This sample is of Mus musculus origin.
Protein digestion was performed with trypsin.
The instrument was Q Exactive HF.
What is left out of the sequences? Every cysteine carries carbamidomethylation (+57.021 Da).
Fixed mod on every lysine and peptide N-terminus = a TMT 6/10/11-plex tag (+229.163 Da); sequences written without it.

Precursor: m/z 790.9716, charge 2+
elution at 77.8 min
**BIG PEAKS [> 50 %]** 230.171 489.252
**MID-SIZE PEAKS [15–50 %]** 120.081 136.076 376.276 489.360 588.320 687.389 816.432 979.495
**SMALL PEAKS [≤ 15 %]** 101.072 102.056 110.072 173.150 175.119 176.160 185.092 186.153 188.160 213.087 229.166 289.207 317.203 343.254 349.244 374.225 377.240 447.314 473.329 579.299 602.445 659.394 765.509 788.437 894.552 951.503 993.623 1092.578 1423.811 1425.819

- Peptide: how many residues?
  The peptide has 10 residues.

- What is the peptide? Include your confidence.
  SGDVVEYLLK (confidence 0.99)

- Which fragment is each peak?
  230.171 → tag ion
489.252 → b3+
376.276 → y1+
816.432 → b6+
136.076 → Y immonium
979.495 → b7+
588.320 → b4+
489.360 → y2+
687.389 → b5+
602.445 → y3+
765.509 → y4+
1092.578 → b8+
894.552 → y5+
951.503 → a7+
788.437 → a6+
317.203 → b1+
659.394 → a5+
102.056 → E immonium
289.207 → a1+
374.225 → b2+
993.623 → y6+

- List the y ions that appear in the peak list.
  y1, y2, y3, y4, y5 and y6.

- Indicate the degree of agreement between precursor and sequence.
  We calculate m/z 790.9686, so the error is +3.8 ppm.

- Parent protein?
  Valine--tRNA ligase, mitochondrial (Vars2, Q3U2A8), residues 468 to 477.

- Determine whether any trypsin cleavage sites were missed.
  Zero missed sites.